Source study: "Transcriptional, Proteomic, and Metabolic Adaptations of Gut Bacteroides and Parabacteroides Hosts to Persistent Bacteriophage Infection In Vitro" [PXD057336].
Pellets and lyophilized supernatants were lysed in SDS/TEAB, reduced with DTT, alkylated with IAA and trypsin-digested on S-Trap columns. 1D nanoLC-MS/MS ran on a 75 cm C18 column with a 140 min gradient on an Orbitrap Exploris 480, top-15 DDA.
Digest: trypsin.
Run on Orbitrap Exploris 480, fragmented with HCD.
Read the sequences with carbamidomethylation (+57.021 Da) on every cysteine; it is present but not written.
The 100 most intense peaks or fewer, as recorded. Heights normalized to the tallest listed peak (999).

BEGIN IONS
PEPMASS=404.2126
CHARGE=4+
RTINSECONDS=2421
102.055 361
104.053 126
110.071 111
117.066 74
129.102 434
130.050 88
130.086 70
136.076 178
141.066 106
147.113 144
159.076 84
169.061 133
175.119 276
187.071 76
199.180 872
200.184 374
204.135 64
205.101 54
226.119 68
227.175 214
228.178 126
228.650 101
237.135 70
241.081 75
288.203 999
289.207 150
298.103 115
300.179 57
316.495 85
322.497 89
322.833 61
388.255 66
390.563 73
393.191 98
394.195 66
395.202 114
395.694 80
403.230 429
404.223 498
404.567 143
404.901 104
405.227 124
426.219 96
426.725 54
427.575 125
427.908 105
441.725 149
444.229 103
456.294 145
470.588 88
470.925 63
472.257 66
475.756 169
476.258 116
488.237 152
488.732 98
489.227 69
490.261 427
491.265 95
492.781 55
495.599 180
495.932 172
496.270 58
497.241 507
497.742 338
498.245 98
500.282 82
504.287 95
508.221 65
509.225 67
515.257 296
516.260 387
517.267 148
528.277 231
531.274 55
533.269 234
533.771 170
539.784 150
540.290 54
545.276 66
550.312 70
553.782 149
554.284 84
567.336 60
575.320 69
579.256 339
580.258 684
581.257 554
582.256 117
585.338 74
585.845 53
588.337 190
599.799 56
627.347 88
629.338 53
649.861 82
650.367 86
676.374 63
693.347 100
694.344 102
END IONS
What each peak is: y1 at 175.12; y2 at 288.20; y4 at 490.26; y8(2+) at 492.78; y10(2+) at 585.34; y10(3+) at 390.56; y11(2+) at 649.86; y13(3+) at 495.60; b2 at 187.07; b2-H2O at 169.06; b3-H2O at 298.10; b9-H2O(2+) at 497.24; b10-H2O(2+) at 553.78; a1 at 102.06; a2 at 159.08; y2 iso1 at 289.21; y4 iso1 at 491.27; y13(3+) iso1 at 495.93; y13(3+) iso2 at 496.27; b9-H2O(2+) iso1 at 497.74; b9-H2O(2+) iso2 at 498.25; b10-H2O(2+) iso1 at 554.28; y10(2+) iso1 at 585.85; y11(2+) iso1 at 650.37
Top hit: EGEEGKRPQLSDLR
Probability: 99%
Modifications: none
Formula: C66H112N22O25
Error: +2.7 ppm
Cleavages seen: 8 of 13
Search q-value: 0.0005
Residues whose order the peaks leave open: G5-K6, R7-L10, S11-D12